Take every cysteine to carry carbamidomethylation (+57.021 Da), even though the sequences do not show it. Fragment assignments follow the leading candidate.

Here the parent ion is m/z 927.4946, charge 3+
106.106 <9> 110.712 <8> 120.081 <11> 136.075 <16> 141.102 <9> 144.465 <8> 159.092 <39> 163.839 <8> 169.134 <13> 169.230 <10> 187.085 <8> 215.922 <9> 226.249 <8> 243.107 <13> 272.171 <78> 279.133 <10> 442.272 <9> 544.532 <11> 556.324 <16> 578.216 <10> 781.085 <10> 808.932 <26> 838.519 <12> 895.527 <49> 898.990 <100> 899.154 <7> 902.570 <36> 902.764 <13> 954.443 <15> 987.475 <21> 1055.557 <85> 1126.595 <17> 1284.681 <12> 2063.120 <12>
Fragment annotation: 272.171 [y2 +PR], 442.272 [y4 +AV], 838.519 [y8], 895.527 [y9 +G], 1055.557 [y10 +C], 1126.595 [y11 +A], 1284.681 [y13 +AS], 987.475 [b9]
Plausible peptides:
1) VLGSEEQLMPVLVTASACGPTVVAVPR [very likely, 90%]
Mods: only the fixed ones | Formula: C121H206N32O38S2 | Explained intensity: 39% | Bonds covered: 8 of 26 | Species: Trypanosoma brucei | Observed mass: 2779.462 Da

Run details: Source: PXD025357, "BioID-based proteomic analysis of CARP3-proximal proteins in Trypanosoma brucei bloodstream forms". Species of origin: Trypanosoma brucei. Sample details: material: cells; time: bloodstream form. The enzyme used for digestion was trypsin. The mass spectrometer was Q Exactive. Note that fragments of known charge are reported as if singly charged.